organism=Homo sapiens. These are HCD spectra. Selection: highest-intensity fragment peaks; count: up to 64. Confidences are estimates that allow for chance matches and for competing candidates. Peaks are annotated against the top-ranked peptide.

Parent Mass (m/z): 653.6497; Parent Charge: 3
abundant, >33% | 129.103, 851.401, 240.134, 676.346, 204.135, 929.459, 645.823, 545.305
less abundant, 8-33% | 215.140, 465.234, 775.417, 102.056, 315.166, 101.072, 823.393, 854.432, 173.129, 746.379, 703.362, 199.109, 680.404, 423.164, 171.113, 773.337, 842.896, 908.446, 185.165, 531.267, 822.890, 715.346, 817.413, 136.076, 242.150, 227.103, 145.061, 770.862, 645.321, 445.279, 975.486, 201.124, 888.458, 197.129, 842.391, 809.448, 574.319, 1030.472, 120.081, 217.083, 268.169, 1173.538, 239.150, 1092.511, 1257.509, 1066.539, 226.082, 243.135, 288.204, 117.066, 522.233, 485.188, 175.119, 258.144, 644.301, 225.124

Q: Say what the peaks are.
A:
y2+ 204.135
y4+ 445.279
y5+ 574.319
y6+ 703.362
y8+ 929.459
y8++ 465.234
y10+ 1173.538
y13++ 715.346
y15++ 822.890
y16++ 851.401
b2+ 145.061
b3+ 258.144
b4+ 315.166
b11+ 1030.472
y14-NH3++ 770.862
y16-H2O++ 842.391
y16-NH3++ 842.896
b3-H2O+ 240.134
a2+ 117.066
internal-EPEE 485.188
Q immonium 101.072
E immonium 102.056
y15++ iso1 823.393

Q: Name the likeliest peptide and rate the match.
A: GSLGSQGAKDEPEEELQKG [99%]